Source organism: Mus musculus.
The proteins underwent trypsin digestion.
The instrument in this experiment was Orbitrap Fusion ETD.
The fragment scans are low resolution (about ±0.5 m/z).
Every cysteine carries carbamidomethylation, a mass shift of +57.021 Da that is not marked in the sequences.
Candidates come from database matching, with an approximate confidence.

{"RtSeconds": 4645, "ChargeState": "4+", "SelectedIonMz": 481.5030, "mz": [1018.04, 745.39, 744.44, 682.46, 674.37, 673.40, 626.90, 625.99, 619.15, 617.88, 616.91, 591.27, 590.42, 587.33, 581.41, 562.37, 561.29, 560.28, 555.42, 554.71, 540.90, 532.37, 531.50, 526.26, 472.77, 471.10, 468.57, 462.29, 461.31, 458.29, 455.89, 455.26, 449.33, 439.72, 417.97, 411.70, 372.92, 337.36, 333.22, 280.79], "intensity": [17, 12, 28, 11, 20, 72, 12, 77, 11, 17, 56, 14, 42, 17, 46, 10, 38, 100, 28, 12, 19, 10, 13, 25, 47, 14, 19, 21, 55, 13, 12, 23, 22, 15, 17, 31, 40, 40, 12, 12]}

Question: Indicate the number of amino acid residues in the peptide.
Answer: Length: 18 residues.

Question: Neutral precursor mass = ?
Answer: It is 1921.983 Da, since (m/z − 1.00728) × 4 gives that value.

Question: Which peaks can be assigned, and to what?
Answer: 333.22 -> y3, 461.31 -> y4, 560.28 -> y5, 280.79 -> y5++, 673.40 -> y6, 337.36 -> y6++, 744.44 -> y7, 372.92 -> y7++, 531.50 -> y10++, 526.26 -> y15+++, 619.15 -> b6, 540.90 -> b10++, 590.42 -> b11++, 625.99 -> b12++, 682.46 -> b13++, 458.29 -> b9-H2O++, 581.41 -> b11-H2O++, 616.91 -> b12-H2O++, 462.29 -> y4 isotope, 561.29 -> y5 isotope, 674.37 -> y6 isotope, 745.39 -> y7 isotope

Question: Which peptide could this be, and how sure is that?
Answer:
- EMSGDVKDAFVAIVQSVK (confident, 99%)

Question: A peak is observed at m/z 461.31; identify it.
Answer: m/z 461.31 = y4; the last 4 residues (QSVK), charge 1+.

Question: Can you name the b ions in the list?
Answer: b6, b10, b11, b12 and b13.

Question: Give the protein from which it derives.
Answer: Annexin A6 (Anxa6, P14824), residues 581 to 598.

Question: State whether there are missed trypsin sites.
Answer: 1 (after K7).